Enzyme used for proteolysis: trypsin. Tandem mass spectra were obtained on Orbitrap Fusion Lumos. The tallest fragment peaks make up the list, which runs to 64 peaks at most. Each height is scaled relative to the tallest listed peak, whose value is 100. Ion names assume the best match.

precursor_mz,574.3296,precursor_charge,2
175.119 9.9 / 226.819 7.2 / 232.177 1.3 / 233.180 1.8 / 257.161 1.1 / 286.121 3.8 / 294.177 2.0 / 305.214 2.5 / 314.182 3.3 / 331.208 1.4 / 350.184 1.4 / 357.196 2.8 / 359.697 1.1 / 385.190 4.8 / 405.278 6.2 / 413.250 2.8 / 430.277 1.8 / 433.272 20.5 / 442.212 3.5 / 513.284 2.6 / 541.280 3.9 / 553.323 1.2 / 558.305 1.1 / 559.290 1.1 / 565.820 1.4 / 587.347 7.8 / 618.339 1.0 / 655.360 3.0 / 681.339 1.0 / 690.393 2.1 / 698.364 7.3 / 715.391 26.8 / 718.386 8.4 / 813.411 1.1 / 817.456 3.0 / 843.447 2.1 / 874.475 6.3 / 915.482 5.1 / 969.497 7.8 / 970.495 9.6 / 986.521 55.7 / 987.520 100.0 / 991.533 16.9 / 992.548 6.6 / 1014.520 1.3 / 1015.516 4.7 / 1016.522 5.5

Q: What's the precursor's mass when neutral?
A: 1146.645 Da, from (m/z − 1.00728) × 2.

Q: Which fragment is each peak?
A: 175.119 (y1); 257.161 (y2-NH3); 286.121 (internal-PGM); 305.214 (tag ion); 314.182 (y3-NH3); 331.208 (y3); 385.190 (internal-PGMV); 405.278 (a1); 413.250 (y4-NH3); 430.277 (y4); 433.272 (b1); 442.212 (internal-PGMVG); 541.280 (internal-PGMVGV); 565.820 (parent-NH3(2+)); 587.347 (b3); 618.339 (y6); 690.393 (a4); 698.364 (y7-NH3); 715.391 (y7); 718.386 (b4); 817.456 (b5); 874.475 (b6)

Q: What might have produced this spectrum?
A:
- [TMTpro]-QPGMVGVR (confident)

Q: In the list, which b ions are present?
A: b1, b3, b4, b5 and b6.

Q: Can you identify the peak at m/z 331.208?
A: mz=331.208; ion=y3; description=the last 3 residues (GVR), charge 1+

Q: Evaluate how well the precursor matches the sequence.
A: The error is -5.0 ppm relative to the theoretical m/z of 574.3325.

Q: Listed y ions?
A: y1, y3, y4, y6 and y7.